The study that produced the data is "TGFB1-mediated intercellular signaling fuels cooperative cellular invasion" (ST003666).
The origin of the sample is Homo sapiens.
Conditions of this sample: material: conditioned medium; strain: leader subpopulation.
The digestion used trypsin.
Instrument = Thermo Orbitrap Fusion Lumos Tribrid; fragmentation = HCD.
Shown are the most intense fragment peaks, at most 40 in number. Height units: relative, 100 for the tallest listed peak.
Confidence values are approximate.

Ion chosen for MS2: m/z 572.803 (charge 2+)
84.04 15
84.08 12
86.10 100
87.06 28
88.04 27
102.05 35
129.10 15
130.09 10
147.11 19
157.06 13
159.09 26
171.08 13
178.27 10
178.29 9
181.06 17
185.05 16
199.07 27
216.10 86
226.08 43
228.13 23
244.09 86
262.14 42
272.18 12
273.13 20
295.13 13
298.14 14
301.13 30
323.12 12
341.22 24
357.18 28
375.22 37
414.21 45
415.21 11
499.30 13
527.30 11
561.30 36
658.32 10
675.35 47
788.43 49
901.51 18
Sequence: NEIINWLDK
Confidence in the match: 0.99
PTMs: none
Chemical formula: C52H81N13O16
Calculated mass: 1143.5924 Da
Share of listed intensity explained: 84%
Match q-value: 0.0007
Source protein: Heat shock cognate 71 kDa protein (HSPA8, P11142)
Position in protein: 575-583
Precursor neutral mass: 1143.591 Da
Explained peaks: y1 147.11 | y2 262.14 | y3 375.22 | y4 561.30 | y5 675.35 | y6 788.43 | y7 901.51 | b2 244.09 | b3 357.18 | y1-H2O 129.10 | y1-NH3 130.09 | y5-NH3 658.32 | b2-H2O 226.08 | a1 87.06 | a2 216.10 | internal-IN 228.13 | internal-NW-CO 273.13 | internal-NW 301.13 | internal-IIN 341.22 | internal-INW 414.21 | internal-IINW 527.30 | imm. E-H2O 84.04 | imm. K-NH3 84.08 | imm. L/I 86.10 | imm. D 88.04 | imm. E 102.05 | imm. W 159.09